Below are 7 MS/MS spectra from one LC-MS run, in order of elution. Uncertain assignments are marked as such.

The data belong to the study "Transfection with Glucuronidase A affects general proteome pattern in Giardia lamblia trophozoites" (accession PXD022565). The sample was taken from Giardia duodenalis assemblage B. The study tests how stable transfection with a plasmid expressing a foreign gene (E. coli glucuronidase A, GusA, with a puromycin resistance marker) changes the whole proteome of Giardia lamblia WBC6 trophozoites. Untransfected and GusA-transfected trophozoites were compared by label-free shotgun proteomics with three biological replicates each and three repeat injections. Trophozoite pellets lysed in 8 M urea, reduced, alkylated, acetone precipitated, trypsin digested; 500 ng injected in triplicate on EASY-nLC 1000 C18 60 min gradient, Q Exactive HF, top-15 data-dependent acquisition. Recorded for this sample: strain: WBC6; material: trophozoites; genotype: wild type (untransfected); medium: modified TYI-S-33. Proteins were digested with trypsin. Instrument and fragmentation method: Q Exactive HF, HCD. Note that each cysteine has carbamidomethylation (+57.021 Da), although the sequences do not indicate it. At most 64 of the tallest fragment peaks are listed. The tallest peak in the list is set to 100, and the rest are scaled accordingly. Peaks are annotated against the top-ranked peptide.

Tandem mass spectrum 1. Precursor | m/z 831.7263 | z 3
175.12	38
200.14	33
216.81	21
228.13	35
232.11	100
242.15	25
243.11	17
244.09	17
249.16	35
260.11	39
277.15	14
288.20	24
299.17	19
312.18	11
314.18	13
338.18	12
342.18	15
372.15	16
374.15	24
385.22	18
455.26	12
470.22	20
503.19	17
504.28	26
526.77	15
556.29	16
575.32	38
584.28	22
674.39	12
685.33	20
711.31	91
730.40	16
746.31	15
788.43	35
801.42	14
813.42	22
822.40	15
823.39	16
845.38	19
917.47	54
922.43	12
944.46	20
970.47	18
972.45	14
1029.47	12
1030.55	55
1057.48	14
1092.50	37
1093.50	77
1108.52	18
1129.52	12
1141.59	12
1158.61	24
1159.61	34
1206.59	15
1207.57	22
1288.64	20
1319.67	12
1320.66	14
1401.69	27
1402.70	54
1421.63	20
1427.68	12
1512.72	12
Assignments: {"175.12": "y1+", "312.18": "y2+", "823.39": "y6+", "970.47": "y7+", "1427.68": "y12+", "972.45": "y18++", "1029.47": "y19++", "1108.52": "y21++", "277.15": "b2+", "249.16": "a2+"}
First choice: IYSANTGDSGVATDAVFCLTHHR with an M+1 precursor
Match probability: 0.90
Chemical formula: C106H162N32O36S
Theoretical neutral mass: 2491.1550 Da
Matched intensity: 12%

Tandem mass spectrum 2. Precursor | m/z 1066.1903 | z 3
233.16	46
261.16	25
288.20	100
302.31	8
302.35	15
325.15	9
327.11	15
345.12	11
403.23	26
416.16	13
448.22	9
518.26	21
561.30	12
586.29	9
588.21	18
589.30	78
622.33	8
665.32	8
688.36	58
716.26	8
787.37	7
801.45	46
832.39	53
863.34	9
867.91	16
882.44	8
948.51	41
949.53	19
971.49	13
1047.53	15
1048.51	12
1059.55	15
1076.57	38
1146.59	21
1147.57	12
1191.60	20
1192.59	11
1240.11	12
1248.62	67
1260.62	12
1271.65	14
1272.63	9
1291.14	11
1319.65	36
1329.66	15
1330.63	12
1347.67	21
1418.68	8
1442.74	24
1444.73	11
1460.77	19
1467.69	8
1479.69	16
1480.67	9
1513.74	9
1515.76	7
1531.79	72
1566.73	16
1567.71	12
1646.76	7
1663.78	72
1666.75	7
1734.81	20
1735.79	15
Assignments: {"288.20": "y2+", "403.23": "y3+", "518.26": "y4+", "589.30": "y5+", "688.36": "y6+", "801.45": "y7+", "948.51": "y8+", "1076.57": "y9+", "1191.60": "y10+", "1248.62": "y11+", "1319.65": "y12+", "1479.69": "y13+", "1566.73": "y14+", "1663.78": "y15+", "832.39": "y15++", "1734.81": "y16+", "867.91": "y16++", "1467.69": "y27++", "261.16": "b2+", "561.30": "b5+", "1047.53": "b9+", "1146.59": "b10+", "1347.67": "b12+", "1531.79": "b14+", "1059.55": "y9-NH3+", "1646.76": "y15-NH3+", "1329.66": "b12-H2O+", "1330.63": "b12-NH3+", "665.32": "b12-H2O++", "1442.74": "b13-H2O+", "233.16": "a2+", "327.11": "internal-PSC-H2O", "345.12": "internal-PSC", "416.16": "internal-APSC", "448.22": "internal-FSNV", "588.21": "internal-PSCAGD"}
First choice: IFSNVTTFHVNSIAPSCAGDQFLVADDLR with an M+2 precursor
Match probability: 0.99
Chemical formula: C141H216N38O45S
Theoretical neutral mass: 3193.5502 Da
Matched intensity: 78%

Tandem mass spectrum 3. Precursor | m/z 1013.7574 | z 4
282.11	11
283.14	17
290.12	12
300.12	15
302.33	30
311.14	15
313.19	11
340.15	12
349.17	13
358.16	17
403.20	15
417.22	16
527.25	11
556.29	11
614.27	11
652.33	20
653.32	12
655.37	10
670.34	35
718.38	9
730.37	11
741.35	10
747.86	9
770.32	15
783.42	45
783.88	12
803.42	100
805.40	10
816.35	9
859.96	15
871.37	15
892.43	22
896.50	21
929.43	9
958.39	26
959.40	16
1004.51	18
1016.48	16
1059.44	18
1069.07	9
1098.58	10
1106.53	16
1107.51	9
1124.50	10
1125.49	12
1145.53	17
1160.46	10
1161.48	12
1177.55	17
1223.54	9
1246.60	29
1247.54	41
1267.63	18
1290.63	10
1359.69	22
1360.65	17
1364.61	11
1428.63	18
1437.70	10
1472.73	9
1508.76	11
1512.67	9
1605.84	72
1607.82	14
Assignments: {"718.38": "y6+", "417.22": "y7++", "1508.76": "y13+", "1605.84": "y14+", "803.42": "y14++", "859.96": "y15++", "1004.51": "y18++", "1267.63": "y23++", "358.16": "b3+", "670.34": "b6+", "783.42": "b7+", "896.50": "b8+", "1098.58": "b10+", "340.15": "b3-H2O+", "652.33": "b6-H2O+", "653.32": "b6-NH3+", "282.11": "internal-PSD-H2O", "290.12": "internal-SMA", "300.12": "internal-PSD", "313.19": "internal-LQA", "403.20": "internal-SMAI", "527.25": "internal-PSDVQ", "614.27": "internal-PSDVQS"}
First choice: EEVLQAIISN[Deamidated]GFESPSDVQSMAIPPALEHKDVICQAK
Match probability: 0.60
Could also be: EEVLQAIISNGFESPSDVQSMAIPPALEHKDVICQAK with an M+1 precursor, 0.30
Either deamidation, or the instrument picked a heavier isotope.

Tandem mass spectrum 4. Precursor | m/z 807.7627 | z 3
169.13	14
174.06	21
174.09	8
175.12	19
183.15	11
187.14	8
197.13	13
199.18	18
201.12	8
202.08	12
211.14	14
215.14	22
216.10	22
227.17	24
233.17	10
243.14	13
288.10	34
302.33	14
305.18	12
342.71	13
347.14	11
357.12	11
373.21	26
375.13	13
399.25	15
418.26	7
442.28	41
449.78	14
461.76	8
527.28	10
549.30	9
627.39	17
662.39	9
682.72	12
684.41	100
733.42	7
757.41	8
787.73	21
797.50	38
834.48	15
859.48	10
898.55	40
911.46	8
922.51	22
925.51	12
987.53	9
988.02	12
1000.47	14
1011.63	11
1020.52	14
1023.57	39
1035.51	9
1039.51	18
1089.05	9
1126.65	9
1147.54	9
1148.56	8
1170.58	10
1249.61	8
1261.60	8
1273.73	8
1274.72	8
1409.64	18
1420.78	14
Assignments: {"305.18": "y3+", "418.26": "y4+", "549.30": "y5+", "662.39": "y6+", "733.42": "y7+", "834.48": "y8+", "1020.52": "y10+", "1249.61": "y12+", "227.17": "b2+", "201.12": "y4-NH3++", "199.18": "a2+"}
First choice: LLAPLETGIFNNDGETALMIASK with an M+3 precursor
Match probability: 0.90
Chemical formula: C107H176N26O35S
Theoretical neutral mass: 2417.2512 Da
Matched intensity: 13%

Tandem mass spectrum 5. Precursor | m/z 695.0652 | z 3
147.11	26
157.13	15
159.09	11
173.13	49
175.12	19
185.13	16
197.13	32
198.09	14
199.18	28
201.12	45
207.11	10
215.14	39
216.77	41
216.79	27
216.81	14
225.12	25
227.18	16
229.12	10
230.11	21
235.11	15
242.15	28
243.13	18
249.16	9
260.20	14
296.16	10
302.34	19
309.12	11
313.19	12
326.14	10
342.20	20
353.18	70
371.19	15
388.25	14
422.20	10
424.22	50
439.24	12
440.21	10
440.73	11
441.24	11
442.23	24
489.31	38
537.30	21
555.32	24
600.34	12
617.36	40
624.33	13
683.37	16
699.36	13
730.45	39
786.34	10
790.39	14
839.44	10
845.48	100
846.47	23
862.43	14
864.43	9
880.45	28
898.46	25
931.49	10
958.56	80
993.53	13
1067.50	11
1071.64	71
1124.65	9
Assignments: {"147.11": "y1+", "260.20": "y2+", "388.25": "y3+", "489.31": "y4+", "617.36": "y5+", "730.45": "y6+", "845.48": "y7+", "958.56": "y8+", "1071.64": "y9+", "243.13": "b2+", "371.19": "b3+", "442.23": "b4+", "555.32": "b5+", "683.37": "b6+", "898.46": "b8+", "1124.65": "b10+", "600.34": "y5-NH3+", "225.12": "b2-H2O+", "353.18": "b3-H2O+", "424.22": "b4-H2O+", "537.30": "b5-H2O+", "880.45": "b8-H2O+", "993.53": "b9-H2O+", "215.14": "a2+", "157.13": "internal-AL-CO", "173.13": "internal-SI-CO", "185.13": "internal-AL", "199.18": "internal-IL-CO", "201.12": "internal-SI", "227.18": "internal-IL", "229.12": "internal-LD", "230.11": "internal-QT", "242.15": "internal-LQ", "313.19": "internal-LQA"}
First choice: ELQALQQSILLDIQTQLK with an M+1 precursor
Match probability: 0.99
Chemical formula: C92H160N24O30
Theoretical neutral mass: 2081.1732 Da
Matched intensity: 70%

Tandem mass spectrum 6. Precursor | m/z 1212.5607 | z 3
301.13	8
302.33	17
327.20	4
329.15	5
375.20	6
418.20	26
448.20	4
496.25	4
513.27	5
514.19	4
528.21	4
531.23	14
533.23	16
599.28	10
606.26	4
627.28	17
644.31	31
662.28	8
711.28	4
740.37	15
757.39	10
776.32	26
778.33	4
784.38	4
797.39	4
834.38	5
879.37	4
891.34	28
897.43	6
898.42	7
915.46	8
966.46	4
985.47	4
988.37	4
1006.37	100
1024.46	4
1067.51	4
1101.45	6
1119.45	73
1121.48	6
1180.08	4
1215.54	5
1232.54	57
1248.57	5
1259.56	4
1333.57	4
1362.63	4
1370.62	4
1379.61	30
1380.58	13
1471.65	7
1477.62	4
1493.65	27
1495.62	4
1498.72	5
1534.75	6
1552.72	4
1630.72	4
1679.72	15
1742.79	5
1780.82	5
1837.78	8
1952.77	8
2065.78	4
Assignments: {"418.20": "y4+", "533.23": "y5+", "662.28": "y6+", "776.32": "y7+", "891.34": "y8+", "1006.37": "y9+", "1119.45": "y10+", "1232.54": "y11+", "1379.61": "y12+", "1493.65": "y13+", "644.31": "b6+", "757.39": "b7+", "915.46": "b9+", "1552.72": "b16+", "1780.82": "b18+", "1101.45": "y10-H2O+", "528.21": "b5-NH3+", "627.28": "b6-NH3+", "740.37": "b7-NH3+", "797.39": "b8-NH3+", "985.47": "b10-NH3+", "327.20": "internal-NVL", "329.15": "internal-DNV", "375.20": "internal-NFL"}
First choice: IAMDNVLGTSTYSGAALDGTW[Oxidation]NFLIDDNEDGDAR with an M+2 precursor
Match probability: 0.90
Chemical formula: C154H233N41O59S
Theoretical neutral mass: 3632.6213 Da
Matched intensity: 68%

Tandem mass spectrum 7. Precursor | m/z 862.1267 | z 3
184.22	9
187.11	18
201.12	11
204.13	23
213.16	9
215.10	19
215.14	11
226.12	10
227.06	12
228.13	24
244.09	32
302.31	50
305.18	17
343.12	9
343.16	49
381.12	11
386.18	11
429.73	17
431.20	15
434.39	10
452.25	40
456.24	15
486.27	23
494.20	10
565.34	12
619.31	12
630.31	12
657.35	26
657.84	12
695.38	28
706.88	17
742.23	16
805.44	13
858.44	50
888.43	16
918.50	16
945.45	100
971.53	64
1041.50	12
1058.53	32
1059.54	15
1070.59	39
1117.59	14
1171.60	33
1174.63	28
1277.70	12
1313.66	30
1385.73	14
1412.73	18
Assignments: {"204.13": "y2+", "305.18": "y3+", "452.25": "y4+", "565.34": "y5+", "888.43": "y7+", "945.45": "y8+", "1058.53": "y9+", "1171.60": "y10+", "1385.73": "y12+", "386.18": "b3+", "695.38": "b6+", "858.44": "b7+", "429.73": "b7++", "971.53": "b8+", "486.27": "b8++", "1070.59": "b9+", "657.35": "b11++", "1412.73": "b12+", "706.88": "b12++", "187.11": "y2-NH3+", "1041.50": "y9-NH3+", "213.16": "internal-IV", "215.10": "internal-DV", "228.13": "internal-VQ", "244.09": "internal-QD", "343.16": "internal-VQD", "381.12": "internal-GCY", "494.20": "internal-LGCY"}
First choice: DNRPIVYIVQDVLLGCYLFTGK with an M+1 precursor
Match probability: 0.99
Chemical formula: C119H187N29O33S
Theoretical neutral mass: 2582.3567 Da
Matched intensity: 70%